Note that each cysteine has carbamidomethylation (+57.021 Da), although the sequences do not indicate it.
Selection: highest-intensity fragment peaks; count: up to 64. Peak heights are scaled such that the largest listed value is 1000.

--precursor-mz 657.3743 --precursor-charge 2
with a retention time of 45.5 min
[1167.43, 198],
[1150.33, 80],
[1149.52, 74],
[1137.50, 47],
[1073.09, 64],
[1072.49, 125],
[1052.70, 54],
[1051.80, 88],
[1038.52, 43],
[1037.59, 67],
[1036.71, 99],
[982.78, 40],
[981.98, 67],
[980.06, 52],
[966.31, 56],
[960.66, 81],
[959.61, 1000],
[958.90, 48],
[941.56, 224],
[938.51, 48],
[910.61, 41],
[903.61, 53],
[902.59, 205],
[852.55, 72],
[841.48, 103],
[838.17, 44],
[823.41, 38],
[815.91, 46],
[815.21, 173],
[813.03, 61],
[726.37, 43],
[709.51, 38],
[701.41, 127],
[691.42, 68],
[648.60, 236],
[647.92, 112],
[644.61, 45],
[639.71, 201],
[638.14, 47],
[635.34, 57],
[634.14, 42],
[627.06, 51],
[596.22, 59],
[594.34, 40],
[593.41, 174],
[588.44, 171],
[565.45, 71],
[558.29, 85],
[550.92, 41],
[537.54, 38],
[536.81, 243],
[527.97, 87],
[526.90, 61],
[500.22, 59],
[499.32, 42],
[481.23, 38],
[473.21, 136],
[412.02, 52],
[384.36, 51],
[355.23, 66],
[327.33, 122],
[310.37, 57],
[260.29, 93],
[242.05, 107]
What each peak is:
ion	m/z
y2	260.29
y4	473.21
y5	588.44
y6	701.41
y7	815.21
y8	902.59
y9	959.61
y10	1072.49
y10++	536.81
y11++	593.41
b3	242.05
b4	355.23
b6	499.32
b8	726.37
b9	841.48
b12	1167.43
y9-H2O	941.56
y10-H2O++	527.97
b6-H2O	481.23
b7-NH3	596.22
b8-NH3	709.51
b9-H2O	823.41
b10-NH3	938.51
b11-H2O	1036.71
b12-H2O	1149.52
a4	327.33
a5	384.36
prec-H2O++	648.60
y8 M+1	903.61
y9 M+1	960.66
Best candidate: AGLLGSNLDNVIK [99%]
Modifications: none
Molecular formula: C57H100N16O19
Calculated mass: 1312.7351 Da
Backbone bonds with an ion: 10 of 12
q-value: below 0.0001
Neutral mass: 1312.734 Da
Residues whose order the peaks leave open: A1-G2, N10-V11

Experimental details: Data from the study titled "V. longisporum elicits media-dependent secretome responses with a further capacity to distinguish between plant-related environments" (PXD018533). The sample originates from Verticillium longisporum. Conditions of this sample: strain: Vl43; material: culture supernatant (exoproteome); medium: simulated xylem medium; time: 4 days in test medium after 4 days pre-culture. Protein digestion was performed with trypsin. The fragmentation method was CID, and the measurements were made on LTQ Orbitrap Velos. Fragments were measured at unit resolution, so match them within 0.5 m/z.